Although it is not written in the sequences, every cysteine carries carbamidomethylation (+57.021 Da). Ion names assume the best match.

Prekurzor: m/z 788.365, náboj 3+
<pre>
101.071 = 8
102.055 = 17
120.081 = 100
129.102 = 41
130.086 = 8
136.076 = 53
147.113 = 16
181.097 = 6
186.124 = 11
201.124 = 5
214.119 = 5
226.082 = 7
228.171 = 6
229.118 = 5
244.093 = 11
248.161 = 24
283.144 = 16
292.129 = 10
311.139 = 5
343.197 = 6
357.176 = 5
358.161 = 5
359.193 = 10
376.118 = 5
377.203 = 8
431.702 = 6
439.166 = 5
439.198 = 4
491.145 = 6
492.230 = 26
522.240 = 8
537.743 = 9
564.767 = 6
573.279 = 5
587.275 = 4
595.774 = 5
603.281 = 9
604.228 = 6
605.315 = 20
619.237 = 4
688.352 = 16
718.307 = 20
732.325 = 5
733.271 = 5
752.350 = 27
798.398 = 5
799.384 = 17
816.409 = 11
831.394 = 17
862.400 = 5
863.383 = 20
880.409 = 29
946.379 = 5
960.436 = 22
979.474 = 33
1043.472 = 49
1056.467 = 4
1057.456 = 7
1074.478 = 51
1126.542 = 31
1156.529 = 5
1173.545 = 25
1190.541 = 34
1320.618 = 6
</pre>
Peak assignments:
Imm-Q	101.071
Imm-E	102.055
Imm-F	120.081
y1-18	129.102
y1-17	130.086
Imm-Y	136.076
y1	147.113
NV-28 internal	186.124
DL-28 internal	201.124
NV internal	214.119
EN-18 internal	226.082
b2	228.171
DL internal	229.118
EN internal	244.093
y2	248.161
FY-28 internal	283.144
YQ internal	292.129
FY internal	311.139
b3	343.197
LEN internal	357.176
EDL internal	358.161
y3-18	359.193
DME internal	376.118
y3	377.203
y7-18^2	431.702
YQM(ox) internal	439.166
FYQ internal	439.198
DMED internal	491.145
y4	492.230
y8^2	522.240
b9^2	537.743
b10^2	587.275
y9^2	595.774
b5	603.281
y5	605.315
y6-64	688.352
b6	718.307
y6	752.350
y7-64	816.409
b7	831.394
y7-18	862.400
y7-17	863.383
y7	880.409
b8	960.436
y8-64	979.474
y8	1043.472
b9-18	1056.467
b9-17	1057.456
b9	1074.478
y9-64	1126.542
b10-17	1156.529
b10	1173.545
y9	1190.541
b11	1320.618
ID: VKDMEDLENVFYQM(ox)IDETK
Confidence: 99%
Calculated monoisotopic mass: 2362.0709 Da
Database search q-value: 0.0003
Stretches of unproven order: V1-K2, M4-E5

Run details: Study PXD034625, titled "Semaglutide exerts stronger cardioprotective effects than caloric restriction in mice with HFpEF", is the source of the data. The sample is from Mus musculus. Sample details: material: blood plasma. The protein sample was treated with trypsin for digestion. Peptide fragmentation: HCD.